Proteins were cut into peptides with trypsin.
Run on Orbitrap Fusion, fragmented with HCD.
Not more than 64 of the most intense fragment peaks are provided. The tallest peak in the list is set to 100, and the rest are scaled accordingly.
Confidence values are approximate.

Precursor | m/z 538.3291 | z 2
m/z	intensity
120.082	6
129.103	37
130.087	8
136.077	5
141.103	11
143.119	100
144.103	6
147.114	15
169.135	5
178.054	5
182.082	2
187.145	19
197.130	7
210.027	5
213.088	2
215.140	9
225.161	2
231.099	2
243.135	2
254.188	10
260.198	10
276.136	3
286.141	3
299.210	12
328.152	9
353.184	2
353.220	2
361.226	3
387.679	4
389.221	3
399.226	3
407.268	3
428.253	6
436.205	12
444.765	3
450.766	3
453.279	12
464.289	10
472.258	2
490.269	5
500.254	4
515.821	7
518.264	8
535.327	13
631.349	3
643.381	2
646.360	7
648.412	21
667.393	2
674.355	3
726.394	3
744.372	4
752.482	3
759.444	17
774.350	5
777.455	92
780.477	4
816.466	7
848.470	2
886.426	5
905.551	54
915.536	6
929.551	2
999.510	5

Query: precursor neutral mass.
Multiplying (m/z − 1.00728) by 2 gives a neutral mass of 1074.644 Da.

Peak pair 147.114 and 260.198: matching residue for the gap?
gap=113.084; residue=leucine or isoleucine (L/I); residue mass=113.084

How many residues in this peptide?
A total of 9 residues.

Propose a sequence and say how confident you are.
1. (cam)-IKELAGFIK (0.85)
2. none of these (0.15)

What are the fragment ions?
120.082,imm. F
129.103,y1-H2O
130.087,y1-NH3
143.119,a1
147.114,y1
215.140,int(EL-CO)
243.135,int(EL)
260.198,y2
276.136,int(AGF)
299.210,b2
389.221,int(LAGF)
407.268,y3
428.253,b3
444.765,y8-NH3++
453.279,y8++
464.289,y4
535.327,y5
648.412,y6
759.444,y7-H2O
777.455,y7
816.466,b7
905.551,y8
929.551,b8

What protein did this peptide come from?
Conserved hypothetical (Monoheme) protein (KSMBR1_1462, Q1PZF0, Kuenenia stuttgartiensis), residues 121 to 129 (not unique: other genes encoding it, 1).

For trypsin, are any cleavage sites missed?
Uncut after K2; total 1.

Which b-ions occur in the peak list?
b2, b3, b7 and b8.

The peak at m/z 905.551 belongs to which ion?
Identity of m/z 905.551: y8 - the last 8 residues (KELAGFIK), charge 1+.